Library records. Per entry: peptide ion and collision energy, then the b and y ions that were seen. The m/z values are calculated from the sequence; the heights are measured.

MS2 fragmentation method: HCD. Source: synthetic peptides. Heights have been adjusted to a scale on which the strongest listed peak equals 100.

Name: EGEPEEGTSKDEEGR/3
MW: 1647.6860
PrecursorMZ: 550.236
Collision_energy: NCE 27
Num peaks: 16
187.0713 3 b2
232.1404 3 y2
303.1299 1 y5^2
316.1139 6 b3
361.1830 2 y3
367.1774 2 y6^2
410.6934 5 y7^2
461.2173 3 y8^2
489.7280 22 y9^2
490.2256 12 y4
554.2493 19 y10^2
605.2526 3 y5
618.7706 13 y11^2
667.2969 100 y12^2
731.8182 4 y13^2
760.3290 6 y14^2

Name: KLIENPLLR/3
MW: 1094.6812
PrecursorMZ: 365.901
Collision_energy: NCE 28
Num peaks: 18
144.6051 1 y2^2
175.1190 21 y1
242.1863 6 b2
242.6601 1 b4^2
249.6736 86 y4^2
288.2030 100 y2
299.6816 1 b5^2
306.6950 1 y5^2
348.2080 1 b6^2
355.2704 29 b3
401.2871 76 y3
484.3130 25 b4
498.3398 75 y4
598.3559 21 b5
612.3828 3 y5
695.4086 2 b6
741.4254 1 y6
808.4927 1 b7

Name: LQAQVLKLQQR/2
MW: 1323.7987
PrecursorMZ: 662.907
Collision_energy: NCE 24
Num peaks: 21
175.1190 11 y1
242.1499 57 b2
303.1775 13 y2
313.1870 20 b3
431.2361 28 y3
441.2456 18 b4
506.8167 18 y8^2
540.3140 30 b5
542.3353 100 y9^2
544.3202 50 y4
606.3646 36 y10^2
653.3981 20 b6
672.4152 59 y5
781.4930 8 b7
785.4992 78 y6
884.5676 41 y7
894.5771 18 b8
1012.6262 25 y8
1022.6357 5 b9
1083.6633 68 y9
1150.6942 7 b10

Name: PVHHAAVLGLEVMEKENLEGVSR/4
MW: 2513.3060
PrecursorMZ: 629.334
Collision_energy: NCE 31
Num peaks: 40
175.1190 18 y1
197.1284 9 b2
262.1510 9 y2
271.6453 18 b5^2
307.1639 42 b6^2
334.1874 6 b3
356.6981 37 b7^2
413.2401 27 b8^2
418.2408 63 y4
441.7509 67 b9^2
471.2463 20 b4
498.2929 20 b10^2
516.2776 25 y9^2
542.2834 15 b5
547.2834 47 y5
562.8142 31 b11^2
580.7990 29 y10^2
612.3484 8 b12^2
613.3205 54 b6
646.3192 86 y11^2
660.3675 14 y6
695.8534 100 y12^2
712.3889 66 b7
727.7159 7 y20^3
760.3747 96 y13^2
773.4022 14 y21^3
774.4105 27 y7
806.4250 8 y22^3
816.9167 25 y14^2
825.4730 15 b8
845.4274 93 y15^2
882.4944 51 b9
901.9695 24 y16^2
903.4531 45 y8
927.9802 10 b17^2
995.5785 10 b10
1031.5480 24 y9
1124.6211 9 b11
1160.5906 17 y10
1291.6311 13 y11

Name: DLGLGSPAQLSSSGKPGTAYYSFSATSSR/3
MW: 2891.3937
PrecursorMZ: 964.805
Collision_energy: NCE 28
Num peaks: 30
175.1190 8 y1
229.1183 24 b2
286.1397 85 b3
399.2238 13 b4
450.2307 4 y4
456.2453 11 b5
521.2678 5 y5
543.2773 18 b6
608.2998 5 y6
640.3301 4 b7
711.3672 7 b8
747.8466 14 y14^2
755.3682 5 y7
839.4258 5 b9
840.4048 10 y16^2
842.4003 14 y8
883.9208 8 y17^2
927.4368 14 y18^2
944.4760 5 b20^2
970.9529 29 y19^2
1005.4636 12 y9
1027.4949 19 y20^2
1091.5242 10 y21^2
1127.0427 6 y22^2
1168.5270 6 y10
1175.5691 100 y23^2
1219.0851 24 y24^2
1247.5958 85 y25^2
1332.6487 17 y27^2
1494.6859 29 y14

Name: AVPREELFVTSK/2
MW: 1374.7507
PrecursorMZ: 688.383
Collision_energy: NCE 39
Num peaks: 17
147.1128 50 y1
171.1128 12 b2
234.1448 59 y2
335.1925 37 y3
424.2667 5 b4
434.2609 7 y4
471.7558 2 b8^2
553.3093 5 b5
581.3293 2 y5
603.3299 6 y10^2
682.3519 44 b6
795.4359 61 b7
942.5043 100 b8
1041.5728 28 b9
1142.6205 7 b10
1205.6525 13 y10
1229.6525 4 b11

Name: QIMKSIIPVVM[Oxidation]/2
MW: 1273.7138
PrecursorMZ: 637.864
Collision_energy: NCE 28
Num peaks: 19
166.0532 87 y1
242.1499 6 b2
265.1216 93 y2
364.1901 3 y3
373.1904 3 b3
407.7464 1 b7^2
456.2728 8 b8^2
461.2428 100 y4
501.2854 2 b4
505.8070 5 b9^2
574.3269 7 y5
588.3174 3 b5
701.4014 7 b6
814.4855 32 b7
902.5380 1 y8
911.5383 2 b8
1010.6067 21 b9
1033.5785 7 y9
1109.6752 13 b10

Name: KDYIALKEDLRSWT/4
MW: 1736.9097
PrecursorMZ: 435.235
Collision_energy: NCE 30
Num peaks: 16
120.0655 100 y1
244.1292 29 b2
407.1925 36 b3
449.2540 10 b11^3
478.2647 8 b12^3
517.7669 15 y8^2
520.2766 29 b4
538.7848 32 b9^2
549.2780 14 y4
591.3137 24 b5
609.8275 25 y10^2
662.3621 11 y5
704.3978 15 b6
716.8934 12 b12^2
777.3890 12 y6
906.4316 18 y7

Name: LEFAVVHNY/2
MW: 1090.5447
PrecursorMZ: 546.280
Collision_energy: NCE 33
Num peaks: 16
182.0812 5 y1
243.1339 100 b2
296.1241 12 y2
316.1635 1 y5^2
351.6821 1 y6^2
390.2024 12 b3
425.2163 3 y7^2
433.1830 99 y3
461.2395 4 b4
532.2514 36 y4
560.3079 1 b5
631.3198 27 y5
702.3569 32 y6
796.4352 1 b7
849.4254 47 y7
978.4680 9 y8